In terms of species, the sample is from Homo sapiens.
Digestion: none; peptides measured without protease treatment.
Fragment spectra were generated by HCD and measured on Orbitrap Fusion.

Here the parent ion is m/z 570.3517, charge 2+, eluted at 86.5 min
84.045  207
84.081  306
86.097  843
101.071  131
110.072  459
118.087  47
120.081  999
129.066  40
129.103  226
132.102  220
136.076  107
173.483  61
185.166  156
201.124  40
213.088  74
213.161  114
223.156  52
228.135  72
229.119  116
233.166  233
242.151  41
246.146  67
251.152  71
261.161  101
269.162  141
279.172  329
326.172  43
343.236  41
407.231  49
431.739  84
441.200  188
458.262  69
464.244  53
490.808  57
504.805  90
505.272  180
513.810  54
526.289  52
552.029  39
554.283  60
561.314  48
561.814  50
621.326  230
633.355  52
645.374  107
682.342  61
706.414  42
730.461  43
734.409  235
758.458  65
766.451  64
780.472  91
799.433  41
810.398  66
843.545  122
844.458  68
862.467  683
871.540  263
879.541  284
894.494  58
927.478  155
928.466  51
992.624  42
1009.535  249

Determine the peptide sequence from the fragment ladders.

The neutral mass is 1138.689 Da for the 2+ precursor at m/z 570.3517.

Reading the y ions from the C-terminus, with water plus a proton (19.018) as the start:
y1 132.102: +113.084 = L/I
y2 269.162: +137.060 = H
y? 780.472: +511.310 = an open gap
y? 879.541: +99.069 = V
y? 992.624: +113.083 = L/I
Gap from the last y ion to MH+: 147.07 = F

The b series goes from the N-terminus, and its starting value is a proton (1.007):
b2 261.161: +260.154 = perhaps F + L/I (order unknown)
b? 645.374: +384.213 = an open gap
b? 758.458: +113.084 = L/I
b? 871.540: +113.082 = L/I
From the end of the b ladder to the whole peptide (MH+, less water): 250.15 = perhaps H + L/I (order unknown)

From b 645.374, y 780.472 and the neutral mass: 285.14 = perhaps E + R, or V + W (order unknown)

Combined: FLV<gap 285.14>LLHL. These steps give only the mass of each gap. Any L could be I.

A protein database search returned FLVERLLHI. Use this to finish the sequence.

The gap of 285.14 is ER, calculated 285.144.
Calculated mass 1138.686 Da; observed 1138.689 Da.

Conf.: secure
What each peak is: [(84.045, "immonium E-H2O"), (86.097, "immonium L/I"), (110.072, "immonium H"), (120.081, "immonium F"), (132.102, "y1"), (185.166, "int LV-CO"), (201.124, "int VE-CO"), (213.161, "int LV"), (229.119, "int VE"), (233.166, "a2"), (251.152, "y2-H2O"), (261.161, "b2"), (269.162, "y2"), (504.805, "b8^2+"), (645.374, "b5"), (730.461, "a6"), (758.458, "b6"), (780.472, "y6"), (843.545, "a7"), (871.540, "b7"), (879.541, "y7"), (992.624, "y8")]